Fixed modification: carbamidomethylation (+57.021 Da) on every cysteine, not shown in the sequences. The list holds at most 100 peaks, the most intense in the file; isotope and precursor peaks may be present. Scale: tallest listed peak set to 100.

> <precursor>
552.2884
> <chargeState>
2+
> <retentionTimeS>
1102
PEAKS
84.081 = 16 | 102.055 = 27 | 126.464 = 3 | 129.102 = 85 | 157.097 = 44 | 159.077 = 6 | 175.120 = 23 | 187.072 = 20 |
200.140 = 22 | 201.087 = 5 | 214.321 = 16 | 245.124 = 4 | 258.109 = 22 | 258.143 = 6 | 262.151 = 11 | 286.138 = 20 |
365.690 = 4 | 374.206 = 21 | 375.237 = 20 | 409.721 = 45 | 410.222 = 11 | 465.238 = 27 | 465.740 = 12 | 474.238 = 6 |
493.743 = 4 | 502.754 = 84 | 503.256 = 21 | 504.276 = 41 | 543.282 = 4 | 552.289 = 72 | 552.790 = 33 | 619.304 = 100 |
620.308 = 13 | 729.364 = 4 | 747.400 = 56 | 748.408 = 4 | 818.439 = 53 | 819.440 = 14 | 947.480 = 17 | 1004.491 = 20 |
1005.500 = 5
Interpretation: VGEAKDELSR (0.99)
Chemical formula: C45H78N14O18
Calculated monoisotopic mass: 1102.5619 Da
Precursor mass error: +0.4 ppm
From protein: Uncharacterized protein (DPMN_059123, A0A9D4C3D2)
Species: Dreissena polymorpha
Neutral mass: 1102.562 Da
Residues whose order the peaks leave open: none
Explained peaks:
m/z 84.081: K-NH3 immonium
m/z 102.055: E immonium
m/z 129.102: a2
m/z 157.097: b2
m/z 159.077: internal-GE-CO
m/z 175.120: y1
m/z 187.072: internal-GE
m/z 200.140: internal-AK
m/z 201.087: internal-EA
m/z 245.124: y2-NH3
m/z 258.109: internal-GEA
m/z 258.143: a3
m/z 262.151: y2
m/z 286.138: b3
m/z 365.690: y6-NH3^2+
m/z 374.206: y6^2+
m/z 375.237: y3
m/z 409.721: y7^2+
m/z 410.222: y7^2+ isotope
m/z 465.238: b9^2+
m/z 465.740: b9^2+ isotope
m/z 474.238: y8^2+
m/z 493.743: y9-H2O^2+
m/z 502.754: y9^2+
m/z 503.256: y9^2+ isotope
m/z 504.276: y4
m/z 543.282: parent-H2O^2+
m/z 552.289: parent^2+
m/z 552.790: parent^2+ isotope
m/z 619.304: y5
m/z 620.308: y5 isotope
m/z 747.400: y6
m/z 748.408: y6 isotope
m/z 818.439: y7
m/z 819.440: y7 isotope
m/z 947.480: y8
m/z 1004.491: y9
m/z 1005.500: y9 isotope

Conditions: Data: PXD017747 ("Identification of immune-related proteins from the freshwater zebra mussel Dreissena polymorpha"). Source species: Dreissena polymorpha. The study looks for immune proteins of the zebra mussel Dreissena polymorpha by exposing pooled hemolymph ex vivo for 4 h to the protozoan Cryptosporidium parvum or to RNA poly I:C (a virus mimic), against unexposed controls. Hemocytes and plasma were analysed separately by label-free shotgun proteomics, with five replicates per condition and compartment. Digest: trypsin. For these measurements the instrument was Q Exactive HF.